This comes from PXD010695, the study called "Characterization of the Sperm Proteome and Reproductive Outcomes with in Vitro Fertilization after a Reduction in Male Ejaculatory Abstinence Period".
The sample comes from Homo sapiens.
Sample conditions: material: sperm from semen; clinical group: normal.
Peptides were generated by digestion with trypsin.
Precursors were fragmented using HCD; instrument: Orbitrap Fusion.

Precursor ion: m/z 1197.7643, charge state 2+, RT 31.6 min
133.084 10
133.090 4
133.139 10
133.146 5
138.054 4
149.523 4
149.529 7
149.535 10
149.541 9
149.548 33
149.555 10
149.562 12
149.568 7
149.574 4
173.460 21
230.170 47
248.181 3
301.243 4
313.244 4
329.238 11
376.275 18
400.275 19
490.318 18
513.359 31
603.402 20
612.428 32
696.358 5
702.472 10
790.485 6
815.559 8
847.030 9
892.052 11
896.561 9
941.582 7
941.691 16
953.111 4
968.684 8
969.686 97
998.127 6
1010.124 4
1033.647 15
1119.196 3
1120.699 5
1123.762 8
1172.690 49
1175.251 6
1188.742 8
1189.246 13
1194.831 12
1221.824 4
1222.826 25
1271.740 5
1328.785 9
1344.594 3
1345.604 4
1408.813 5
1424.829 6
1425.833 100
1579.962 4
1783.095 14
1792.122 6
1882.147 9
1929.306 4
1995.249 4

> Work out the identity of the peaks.
whole tag = 230.170, a1 = 301.243, b1 = 329.238, y1 = 376.275, b2 = 400.275, y2 = 490.318, b3 = 513.359, y3 = 603.402, b4 = 612.428, y4 = 702.472, b11^2 = 790.485, y5 = 815.559, b12^2 = 847.030, y12^2 = 892.052, b13^2 = 896.561, y13^2 = 941.582, a5 = 941.691, b14^2 = 953.111, b5 = 969.686, y14^2 = 998.127, b15^2 = 1010.124, y15^2 = 1033.647, b7 = 1123.762, y8 = 1172.690, p-NH3^2 = 1189.246, a8 = 1194.831, b8 = 1222.826, y10 = 1328.785, y11-NH3 = 1408.813, y11 = 1425.833, b11 = 1579.962, y12 = 1783.095, b13 = 1792.122, y13 = 1882.147, y14 = 1995.249

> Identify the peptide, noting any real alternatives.
[TMT6plex]-VAIVK[TMT6plex]PGVPMEIVLNK[TMT6plex]
Confidence: 99%

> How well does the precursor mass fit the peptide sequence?
The error is +3.7 ppm relative to the theoretical m/z of 1197.7599.

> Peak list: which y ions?
y1, y2, y3, y4, y5, y8, y10, y11, y12, y13, y14 and y15.